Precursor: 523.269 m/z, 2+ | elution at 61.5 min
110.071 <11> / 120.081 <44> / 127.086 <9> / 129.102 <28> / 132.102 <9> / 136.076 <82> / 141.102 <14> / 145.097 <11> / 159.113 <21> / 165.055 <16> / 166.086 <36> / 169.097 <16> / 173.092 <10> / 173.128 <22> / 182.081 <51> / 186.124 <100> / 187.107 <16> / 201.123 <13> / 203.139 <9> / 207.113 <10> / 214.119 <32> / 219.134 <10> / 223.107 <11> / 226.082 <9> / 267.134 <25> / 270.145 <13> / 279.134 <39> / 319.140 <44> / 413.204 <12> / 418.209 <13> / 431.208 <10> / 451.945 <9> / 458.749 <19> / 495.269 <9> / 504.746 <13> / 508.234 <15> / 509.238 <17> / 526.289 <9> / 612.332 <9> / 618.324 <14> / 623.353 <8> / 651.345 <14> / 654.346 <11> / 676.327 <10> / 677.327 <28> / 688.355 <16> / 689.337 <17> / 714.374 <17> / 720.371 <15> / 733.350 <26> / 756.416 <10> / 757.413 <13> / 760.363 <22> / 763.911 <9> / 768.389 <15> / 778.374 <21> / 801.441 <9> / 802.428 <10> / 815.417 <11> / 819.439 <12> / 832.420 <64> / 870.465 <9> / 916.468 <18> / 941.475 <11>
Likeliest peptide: NVVDTVVHY, 99%
PTMs: none
Chemical formula: C47H72N12O15
Matched intensity: 35%
Bonds covered: 6 of 8
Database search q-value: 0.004
Taxon: Homo sapiens
Assignments:
110.07 → immonium H
136.08 → immonium Y
182.08 → y1
186.12 → a2
214.12 → b2
319.14 → y2
418.21 → y3
618.32 → y5
733.35 → y6
832.42 → y7
Apparently also in the isolation window: SPVEIQNPY, charge 2, m/z 523.76; its peaks: y2 279.13, b4 413.20, b5 526.29, b6 654.35, b7 768.39

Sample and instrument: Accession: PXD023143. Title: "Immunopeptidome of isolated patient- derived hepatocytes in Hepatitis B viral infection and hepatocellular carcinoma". The sample was prepared from Homo sapiens. The study maps HLA class I peptides presented by primary hepatocytes isolated from liver tissue of patients with HBV infection and/or hepatocellular carcinoma, to find HBV-derived and tumour-associated antigen peptides for immunotherapy. Hepatocytes from tumour-free and tumour tissues were isolated without perfusion, HLA-I complexes were immunoprecipitated, and the eluted peptides were identified by LC-MS/MS. Recorded for this sample: extract: HLA-I bound peptides (immunoprecipitation). No digest: the peptides were measured without adding a protease. Instrument = Orbitrap Fusion Lumos; fragmentation = HCD.